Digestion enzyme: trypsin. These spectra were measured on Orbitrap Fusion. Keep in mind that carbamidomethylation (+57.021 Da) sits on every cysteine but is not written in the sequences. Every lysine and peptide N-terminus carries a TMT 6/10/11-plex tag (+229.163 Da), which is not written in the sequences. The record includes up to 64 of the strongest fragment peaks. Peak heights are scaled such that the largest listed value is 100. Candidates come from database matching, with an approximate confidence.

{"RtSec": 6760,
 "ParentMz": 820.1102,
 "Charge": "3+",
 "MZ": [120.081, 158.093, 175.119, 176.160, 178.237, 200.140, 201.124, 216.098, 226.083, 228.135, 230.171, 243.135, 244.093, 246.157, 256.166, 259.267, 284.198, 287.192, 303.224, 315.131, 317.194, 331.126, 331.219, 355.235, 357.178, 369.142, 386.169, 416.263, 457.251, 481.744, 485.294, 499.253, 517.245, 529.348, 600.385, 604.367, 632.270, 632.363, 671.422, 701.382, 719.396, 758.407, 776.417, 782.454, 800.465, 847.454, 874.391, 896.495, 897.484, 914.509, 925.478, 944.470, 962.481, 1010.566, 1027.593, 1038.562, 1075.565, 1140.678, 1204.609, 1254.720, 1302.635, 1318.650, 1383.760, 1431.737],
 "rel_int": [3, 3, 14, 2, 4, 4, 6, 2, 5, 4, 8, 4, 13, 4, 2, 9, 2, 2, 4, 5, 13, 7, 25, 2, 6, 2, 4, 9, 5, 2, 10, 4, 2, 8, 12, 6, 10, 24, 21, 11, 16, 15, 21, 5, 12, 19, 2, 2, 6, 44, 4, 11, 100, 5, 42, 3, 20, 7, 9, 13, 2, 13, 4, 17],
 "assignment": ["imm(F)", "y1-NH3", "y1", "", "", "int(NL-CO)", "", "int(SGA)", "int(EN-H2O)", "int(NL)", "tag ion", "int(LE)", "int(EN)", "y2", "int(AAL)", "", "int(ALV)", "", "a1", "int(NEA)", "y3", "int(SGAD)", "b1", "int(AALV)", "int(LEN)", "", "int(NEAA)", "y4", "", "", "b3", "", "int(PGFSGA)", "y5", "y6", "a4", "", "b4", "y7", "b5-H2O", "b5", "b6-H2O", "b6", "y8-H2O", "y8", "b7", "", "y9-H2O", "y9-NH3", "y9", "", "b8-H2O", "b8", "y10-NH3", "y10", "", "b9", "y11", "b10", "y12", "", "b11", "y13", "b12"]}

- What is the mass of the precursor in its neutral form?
  Neutral mass: 2457.309 Da; formula: (m/z − 1.00728) × 3.

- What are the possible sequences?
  {"TPGFSGADLENLLNEAALVAAR": "confident, 99%"}